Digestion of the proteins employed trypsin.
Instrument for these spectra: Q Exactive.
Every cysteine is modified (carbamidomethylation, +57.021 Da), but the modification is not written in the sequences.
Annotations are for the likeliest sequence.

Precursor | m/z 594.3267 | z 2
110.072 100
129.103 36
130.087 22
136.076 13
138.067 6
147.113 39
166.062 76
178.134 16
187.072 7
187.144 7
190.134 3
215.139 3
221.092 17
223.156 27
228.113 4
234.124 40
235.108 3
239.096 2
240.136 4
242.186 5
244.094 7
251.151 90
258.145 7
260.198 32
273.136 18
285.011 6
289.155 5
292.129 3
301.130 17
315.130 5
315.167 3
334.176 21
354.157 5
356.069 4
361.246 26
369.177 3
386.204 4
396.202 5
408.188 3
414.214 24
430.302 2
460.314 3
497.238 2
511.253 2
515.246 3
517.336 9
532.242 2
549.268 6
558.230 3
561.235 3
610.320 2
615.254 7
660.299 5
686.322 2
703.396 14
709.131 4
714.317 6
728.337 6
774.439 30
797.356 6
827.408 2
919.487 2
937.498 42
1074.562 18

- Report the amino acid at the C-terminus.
  Lysine (K)

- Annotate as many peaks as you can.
  110.072: imm(H) | 129.103: y1-H2O | 130.087: y1-NH3 | 136.076: imm(Y) | 147.113: y1 | 187.072: int GE | 187.144: int TL-CO | 215.139: int TL | 223.156: a2 | 235.108: int YA | 240.136: int GVT-H2O | 242.186: y2-H2O | 244.094: int GEG | 251.151: b2 | 258.145: int GVT | 260.198: y2 | 273.136: int HY-CO | 292.129: int YAG | 301.130: int HY | 315.130: int AGEG | 361.246: y3 | 396.202: b3-H2O | 414.214: b3 | 460.314: y4 | 517.336: y5 | 703.396: y7 | 728.337: b7 | 774.439: y8 | 827.408: b8 | 919.487: y9-H2O | 937.498: y9 | 1074.562: y10

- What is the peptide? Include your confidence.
  IHYAGEGVTLK
Estimated confidence: confident
Other possibilities: n/a

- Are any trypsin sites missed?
  No missed cleavages.

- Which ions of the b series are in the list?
  b2, b3, b7 and b8.

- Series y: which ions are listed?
  y1, y2, y3, y4, y5, y7, y8, y9 and y10.